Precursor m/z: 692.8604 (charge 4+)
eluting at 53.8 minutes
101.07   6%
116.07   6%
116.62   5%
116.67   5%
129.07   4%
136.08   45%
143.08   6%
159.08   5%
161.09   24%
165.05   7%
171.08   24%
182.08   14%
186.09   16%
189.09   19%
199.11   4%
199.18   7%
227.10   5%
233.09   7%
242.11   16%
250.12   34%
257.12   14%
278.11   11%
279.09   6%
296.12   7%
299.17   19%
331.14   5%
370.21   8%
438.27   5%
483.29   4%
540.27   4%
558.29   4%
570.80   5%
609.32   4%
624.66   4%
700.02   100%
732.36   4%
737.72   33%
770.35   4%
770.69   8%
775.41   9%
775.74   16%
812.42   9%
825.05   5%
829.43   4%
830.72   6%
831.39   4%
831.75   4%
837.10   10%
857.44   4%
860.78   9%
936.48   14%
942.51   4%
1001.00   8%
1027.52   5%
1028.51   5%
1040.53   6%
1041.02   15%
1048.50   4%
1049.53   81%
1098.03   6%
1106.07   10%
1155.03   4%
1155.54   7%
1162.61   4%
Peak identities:
101.07: Q immonium
129.07: int(AG)
136.08: Y immonium
159.08: int(SA)
161.09: a2
171.08: b2-H2O
182.08: y1
186.09: int(GQ)
189.09: b2
199.11: int(PE-CO)
227.10: int(PE)
242.11: b3-H2O
257.12: int(AGQ)
299.17: int(GQL)
370.21: int(AGQL)
540.27: b6-H2O
558.29: b6
624.66: y16+++
700.02: y18+++
737.72: y19+++
775.41: y20+++
775.74: y20+++ iso1
837.10: y22+++
857.44: y14++
860.78: y23+++
936.48: y16++
1001.00: y17++
1040.53: y18-H2O++
1041.02: y18-NH3++
1049.53: y18++
1106.07: y19++
1162.61: y20++
Candidate: TSAGQLLPEGTTTETEIRKRRSSSY - fairly confident, 90%
Modifications: none
Formula: C115H194N36O43
Mass error: +0.9 ppm
Bond coverage: 9 of 24
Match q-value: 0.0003
Source protein: Sodium channel protein type 2 subunit alpha (SCN2A, Q99250)
Protein positions: 664-688
Neutral mass: 2767.412 Da
Order not shown by the fragments: T1-S2, G4-Q5, G10-T11, T12-S24

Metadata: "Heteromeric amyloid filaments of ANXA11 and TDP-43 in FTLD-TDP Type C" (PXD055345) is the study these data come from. The sample was obtained from Homo sapiens. Conditions of this sample: material: prefrontal cortex, sarkosyl-insoluble filament extract; clinical group: FTLD-TDP type C; extract: sarkosyl-insoluble, chymotrypsin digest; fraction: 4. Enzyme: chymotrypsin. Fragment spectra were generated by HCD and measured on Q Exactive Plus.